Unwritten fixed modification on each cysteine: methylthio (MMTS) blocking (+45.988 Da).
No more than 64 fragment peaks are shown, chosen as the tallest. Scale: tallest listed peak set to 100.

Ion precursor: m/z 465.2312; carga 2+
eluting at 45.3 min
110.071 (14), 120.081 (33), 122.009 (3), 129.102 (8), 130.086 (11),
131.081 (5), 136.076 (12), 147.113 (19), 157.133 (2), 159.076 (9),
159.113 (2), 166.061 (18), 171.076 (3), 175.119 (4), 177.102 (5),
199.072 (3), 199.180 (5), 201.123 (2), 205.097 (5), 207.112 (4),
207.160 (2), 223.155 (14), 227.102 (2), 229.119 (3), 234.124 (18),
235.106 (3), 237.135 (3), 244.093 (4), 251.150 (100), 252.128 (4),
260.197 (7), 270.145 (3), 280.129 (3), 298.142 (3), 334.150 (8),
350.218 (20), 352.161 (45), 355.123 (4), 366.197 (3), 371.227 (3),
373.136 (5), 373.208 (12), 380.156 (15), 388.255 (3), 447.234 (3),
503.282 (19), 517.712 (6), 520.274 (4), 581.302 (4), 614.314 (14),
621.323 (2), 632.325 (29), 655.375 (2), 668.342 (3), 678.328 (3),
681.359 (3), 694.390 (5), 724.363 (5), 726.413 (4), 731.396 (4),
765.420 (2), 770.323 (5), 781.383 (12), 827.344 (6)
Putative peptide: (pyro)-QSVEDQIK (secure, 99%)
Mods: cyclisation to pyroglutamate on the N-terminus
Calculated mass: 928.4502 Da
Error: -2.5 ppm
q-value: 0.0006
Source protein: Cytochrome P450 2B3 (Cyp2b3, P13107)
Protein's organism: Rattus norvegicus
Order not shown by the fragments: Q1-S2
Fragment matches: 147.113 is y1, 260.197 is y2, 388.255 is y3, 503.282 is y4, 632.325 is y5, 731.396 is y6, 366.197 is y6^2+, 199.072 is b2, 298.142 is b3, 129.102 is y1-18, 130.086 is y1-17, 371.227 is y3-17, 614.314 is y5-18, 280.129 is b3-18, 171.076 is a2, 270.145 is a3, 355.123 is internal EDQ-18, 373.136 is internal EDQ

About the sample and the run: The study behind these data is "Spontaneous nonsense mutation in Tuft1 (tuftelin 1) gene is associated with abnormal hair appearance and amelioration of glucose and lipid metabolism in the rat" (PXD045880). The sample was obtained from Rattus norvegicus. Protein cleavage by trypsin. Peptides were fragmented with HCD and the spectra were recorded on Orbitrap Exploris 480.